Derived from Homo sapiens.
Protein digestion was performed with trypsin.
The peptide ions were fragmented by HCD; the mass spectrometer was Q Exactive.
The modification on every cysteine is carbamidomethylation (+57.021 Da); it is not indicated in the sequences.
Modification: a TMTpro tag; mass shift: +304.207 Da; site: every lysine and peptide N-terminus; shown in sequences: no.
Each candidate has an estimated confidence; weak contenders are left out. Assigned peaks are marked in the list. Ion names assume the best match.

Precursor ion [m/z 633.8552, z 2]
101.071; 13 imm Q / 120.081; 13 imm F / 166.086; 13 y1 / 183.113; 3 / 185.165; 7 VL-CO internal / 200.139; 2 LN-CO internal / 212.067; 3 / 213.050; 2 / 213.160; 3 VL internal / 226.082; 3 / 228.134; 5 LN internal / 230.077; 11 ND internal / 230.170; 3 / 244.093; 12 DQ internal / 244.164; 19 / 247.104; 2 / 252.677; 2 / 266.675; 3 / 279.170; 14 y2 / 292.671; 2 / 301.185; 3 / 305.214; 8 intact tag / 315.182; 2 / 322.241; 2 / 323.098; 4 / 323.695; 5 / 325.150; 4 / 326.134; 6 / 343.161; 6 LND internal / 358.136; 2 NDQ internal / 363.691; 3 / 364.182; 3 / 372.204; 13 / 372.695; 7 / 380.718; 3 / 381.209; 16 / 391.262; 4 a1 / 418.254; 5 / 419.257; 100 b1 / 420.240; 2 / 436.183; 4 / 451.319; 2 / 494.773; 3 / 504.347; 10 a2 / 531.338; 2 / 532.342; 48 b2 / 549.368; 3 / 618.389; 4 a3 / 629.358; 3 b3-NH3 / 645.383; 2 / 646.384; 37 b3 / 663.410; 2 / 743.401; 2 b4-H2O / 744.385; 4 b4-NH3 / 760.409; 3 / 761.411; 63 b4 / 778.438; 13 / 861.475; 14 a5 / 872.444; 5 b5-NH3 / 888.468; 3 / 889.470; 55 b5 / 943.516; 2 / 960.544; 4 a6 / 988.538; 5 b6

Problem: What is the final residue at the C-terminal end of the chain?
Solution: Phenylalanine (F).

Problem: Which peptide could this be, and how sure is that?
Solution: NLNDQVLF (prob. 99%)

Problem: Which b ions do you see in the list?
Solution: b1, b2, b3, b4, b5 and b6.

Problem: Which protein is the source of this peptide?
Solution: Interleukin-18 (IL18, Q14116), residues 50 to 57.